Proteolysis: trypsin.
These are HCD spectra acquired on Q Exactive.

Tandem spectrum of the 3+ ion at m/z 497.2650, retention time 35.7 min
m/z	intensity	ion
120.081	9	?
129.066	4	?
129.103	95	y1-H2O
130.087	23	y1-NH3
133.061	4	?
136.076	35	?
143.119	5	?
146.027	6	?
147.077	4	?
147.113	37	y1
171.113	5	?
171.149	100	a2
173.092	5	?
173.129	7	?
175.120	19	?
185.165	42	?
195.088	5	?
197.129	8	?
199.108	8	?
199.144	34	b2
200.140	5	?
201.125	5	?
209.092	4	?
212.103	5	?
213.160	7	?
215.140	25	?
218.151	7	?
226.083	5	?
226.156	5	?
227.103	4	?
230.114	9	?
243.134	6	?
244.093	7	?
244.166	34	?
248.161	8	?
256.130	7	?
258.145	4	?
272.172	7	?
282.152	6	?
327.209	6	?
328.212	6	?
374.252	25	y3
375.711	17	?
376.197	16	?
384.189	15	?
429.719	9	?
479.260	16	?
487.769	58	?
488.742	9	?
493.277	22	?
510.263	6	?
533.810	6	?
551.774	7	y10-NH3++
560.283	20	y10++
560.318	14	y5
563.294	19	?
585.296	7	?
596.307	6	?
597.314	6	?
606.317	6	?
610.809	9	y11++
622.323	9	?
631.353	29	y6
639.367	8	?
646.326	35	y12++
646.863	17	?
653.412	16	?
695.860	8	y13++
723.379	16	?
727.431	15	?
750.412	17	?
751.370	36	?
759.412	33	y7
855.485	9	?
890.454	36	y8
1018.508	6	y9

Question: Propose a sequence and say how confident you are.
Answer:
1. VVATTQMQAADARK | 98%

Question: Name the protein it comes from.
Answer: Aminopeptidase N (ANPEP, P15144), residues 206 to 219.

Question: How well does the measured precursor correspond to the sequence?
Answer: Against the calculated m/z of 497.2646, the error is +0.9 ppm.

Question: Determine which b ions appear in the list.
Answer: b2.

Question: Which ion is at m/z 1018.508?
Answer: Ion: y9. m/z: 1018.508. Corresponds to the last 9 residues (QMQAADARK), charge 1+.